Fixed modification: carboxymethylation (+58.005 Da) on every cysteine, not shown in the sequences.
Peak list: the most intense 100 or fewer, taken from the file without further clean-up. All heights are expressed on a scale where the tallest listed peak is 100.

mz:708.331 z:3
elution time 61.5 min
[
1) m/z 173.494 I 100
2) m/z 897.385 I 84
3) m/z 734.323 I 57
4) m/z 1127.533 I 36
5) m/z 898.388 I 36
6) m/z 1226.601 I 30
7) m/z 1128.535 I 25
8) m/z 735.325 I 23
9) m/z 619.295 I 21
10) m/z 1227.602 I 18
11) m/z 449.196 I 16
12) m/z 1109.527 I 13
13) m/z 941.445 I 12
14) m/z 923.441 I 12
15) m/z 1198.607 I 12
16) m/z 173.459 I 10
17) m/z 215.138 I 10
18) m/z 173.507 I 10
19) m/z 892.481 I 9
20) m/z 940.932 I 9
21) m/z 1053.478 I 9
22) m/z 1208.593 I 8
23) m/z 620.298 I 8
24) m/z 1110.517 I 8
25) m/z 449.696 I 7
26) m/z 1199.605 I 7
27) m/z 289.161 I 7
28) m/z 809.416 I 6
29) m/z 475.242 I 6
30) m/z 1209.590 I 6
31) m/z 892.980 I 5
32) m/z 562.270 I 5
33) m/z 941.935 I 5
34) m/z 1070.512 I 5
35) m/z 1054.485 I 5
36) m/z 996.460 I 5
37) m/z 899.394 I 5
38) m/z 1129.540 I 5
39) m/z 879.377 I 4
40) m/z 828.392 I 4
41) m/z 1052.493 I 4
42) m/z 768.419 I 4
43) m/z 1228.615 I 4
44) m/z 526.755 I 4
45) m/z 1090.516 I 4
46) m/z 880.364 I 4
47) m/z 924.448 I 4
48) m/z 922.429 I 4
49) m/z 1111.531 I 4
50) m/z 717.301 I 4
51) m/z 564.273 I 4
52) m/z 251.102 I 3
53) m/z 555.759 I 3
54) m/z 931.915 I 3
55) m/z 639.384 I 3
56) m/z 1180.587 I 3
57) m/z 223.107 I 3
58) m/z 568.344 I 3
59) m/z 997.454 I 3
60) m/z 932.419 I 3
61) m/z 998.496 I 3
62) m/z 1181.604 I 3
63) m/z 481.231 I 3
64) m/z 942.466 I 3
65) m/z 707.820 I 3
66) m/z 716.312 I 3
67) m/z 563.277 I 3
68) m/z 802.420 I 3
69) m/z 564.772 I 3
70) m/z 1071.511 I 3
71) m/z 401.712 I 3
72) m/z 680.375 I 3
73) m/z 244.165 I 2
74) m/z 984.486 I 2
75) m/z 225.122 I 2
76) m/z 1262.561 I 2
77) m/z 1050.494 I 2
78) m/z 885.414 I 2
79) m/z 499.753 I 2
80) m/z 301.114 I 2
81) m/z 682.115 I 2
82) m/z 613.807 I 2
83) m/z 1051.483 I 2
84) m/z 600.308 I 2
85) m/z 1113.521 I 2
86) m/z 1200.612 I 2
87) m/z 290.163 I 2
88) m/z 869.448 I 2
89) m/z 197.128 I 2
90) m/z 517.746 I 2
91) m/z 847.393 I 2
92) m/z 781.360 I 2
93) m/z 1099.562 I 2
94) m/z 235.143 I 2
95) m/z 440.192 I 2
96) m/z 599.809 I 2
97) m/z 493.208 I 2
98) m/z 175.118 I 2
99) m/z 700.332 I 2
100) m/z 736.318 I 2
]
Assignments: y1 +R at 175.118, y3 +GG at 289.161, y4 +W at 475.242, y5 +S at 562.270, y6 +G at 619.295, y7 +N[+0.9840] at 734.323, y8 +Y at 897.385, y8^2 at 449.196, y9 +V at 996.460, y10 +G at 1053.478, y17^2 at 940.932, b9 at 1070.512, b10 +G at 1127.533, b10^2 at 564.273, b11 +V at 1226.601, b11^2 at 613.807, b14^2 +YN[+0.9840]G at 781.360, y7-18 at 716.312, y7-17 at 717.301, y8-18 at 879.377, y8-17 at 880.364, y8-18^2 at 440.192, b2-18 at 225.122, b6-18 at 680.375, b7-18 at 809.416, b9-18 at 1052.493, b9-18^2 at 526.755, b10-18 at 1109.527, b10-17^2 at 555.759, b11-18 at 1208.593, a2 at 215.138, a11 at 1198.607, int(NEG) at 301.114, y3 isotope at 290.163, y8^2 isotope at 449.696, y5 isotope at 563.277, b10^2 isotope at 564.772, y6 isotope at 620.298, y7 isotope at 735.325, y8 isotope at 898.388, y8 2nd isotope at 899.394, y10 isotope at 1054.485, b9 isotope at 1071.511, b10 isotope at 1128.535, b10 2nd isotope at 1129.540, a11 isotope at 1199.605, a11 2nd isotope at 1200.612, b11-18 isotope at 1209.590, b11 isotope at 1227.602, b11 2nd isotope at 1228.615
First choice: ELGLREENEGVYN[+0.9840]GSWGGR
Match probability: 99%
Modified residues: deamidation on N13 | Formula: C90H135N27O33 | Monoisotopic mass: 2121.9716 Da | Measured neutral mass: 2121.971 Da | Order taken from the database: E1-L2, G3-E9

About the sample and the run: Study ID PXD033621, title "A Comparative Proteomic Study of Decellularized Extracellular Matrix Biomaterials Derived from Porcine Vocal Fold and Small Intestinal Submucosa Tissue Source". Organism of origin: Sus scrofa. Sample details: material: vocal fold; treatment: native (not decellularized). Digestion protease: trypsin. Tandem mass spectra were obtained on Orbitrap Fusion.